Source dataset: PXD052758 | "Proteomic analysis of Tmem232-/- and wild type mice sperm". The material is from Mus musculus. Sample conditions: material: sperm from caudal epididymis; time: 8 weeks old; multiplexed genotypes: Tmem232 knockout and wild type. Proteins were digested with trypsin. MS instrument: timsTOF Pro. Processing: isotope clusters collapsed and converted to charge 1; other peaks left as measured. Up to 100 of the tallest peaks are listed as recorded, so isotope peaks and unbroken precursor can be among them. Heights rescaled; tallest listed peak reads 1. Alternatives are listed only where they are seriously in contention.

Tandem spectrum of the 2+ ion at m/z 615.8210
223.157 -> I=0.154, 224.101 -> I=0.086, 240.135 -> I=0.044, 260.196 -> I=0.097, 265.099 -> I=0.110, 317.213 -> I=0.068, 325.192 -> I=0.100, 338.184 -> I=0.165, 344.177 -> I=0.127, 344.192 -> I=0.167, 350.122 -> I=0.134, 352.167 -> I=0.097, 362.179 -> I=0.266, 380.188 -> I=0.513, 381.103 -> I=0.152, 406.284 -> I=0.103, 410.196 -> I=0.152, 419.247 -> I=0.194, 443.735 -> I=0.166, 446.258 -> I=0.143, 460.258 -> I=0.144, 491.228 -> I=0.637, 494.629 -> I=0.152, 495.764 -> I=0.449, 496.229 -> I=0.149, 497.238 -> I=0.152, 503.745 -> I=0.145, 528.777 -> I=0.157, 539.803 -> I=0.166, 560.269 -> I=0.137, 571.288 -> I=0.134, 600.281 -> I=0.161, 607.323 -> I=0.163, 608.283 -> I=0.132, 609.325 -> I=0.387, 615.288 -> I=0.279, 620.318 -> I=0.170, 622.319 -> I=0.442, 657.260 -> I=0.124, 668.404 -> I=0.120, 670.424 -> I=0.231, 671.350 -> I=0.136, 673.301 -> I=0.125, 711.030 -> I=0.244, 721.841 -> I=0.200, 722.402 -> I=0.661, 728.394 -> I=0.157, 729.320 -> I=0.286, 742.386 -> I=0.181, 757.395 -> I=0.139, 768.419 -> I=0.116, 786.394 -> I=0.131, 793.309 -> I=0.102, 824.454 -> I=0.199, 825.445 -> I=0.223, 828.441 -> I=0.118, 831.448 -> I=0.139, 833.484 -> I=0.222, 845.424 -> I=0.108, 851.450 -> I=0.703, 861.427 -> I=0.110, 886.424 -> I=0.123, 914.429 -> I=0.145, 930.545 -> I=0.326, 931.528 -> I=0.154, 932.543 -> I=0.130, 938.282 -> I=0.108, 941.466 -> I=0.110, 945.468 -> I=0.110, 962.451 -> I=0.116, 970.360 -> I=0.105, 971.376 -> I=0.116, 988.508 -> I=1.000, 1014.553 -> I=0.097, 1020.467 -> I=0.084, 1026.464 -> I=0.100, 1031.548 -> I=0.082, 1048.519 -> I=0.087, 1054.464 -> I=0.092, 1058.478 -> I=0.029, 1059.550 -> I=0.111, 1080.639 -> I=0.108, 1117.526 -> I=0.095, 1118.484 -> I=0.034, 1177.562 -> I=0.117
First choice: ELHELYEGLK
P(correct): 99%
Next best: nothing close
Modified residues: none | Monoisotopic mass: 1229.6292 Da | Precursor error: -1.4 ppm | Bonds covered: 7 of 9 | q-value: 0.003 | Source protein: Pyridoxal kinase (Pdxk, Q8K183) | Residues whose order the peaks leave open: E1-L2, L9-K10
Peak assignments:
y(2): 260.196
y(3): 317.213
b(3)-H2O: 362.179
b(3): 380.188
y(4): 446.258
b(4)-H2O: 491.228
y(5): 609.325
b(5): 622.319
y(6): 722.402
y(7): 851.450
a(7): 886.424
b(7): 914.429
y(8): 988.508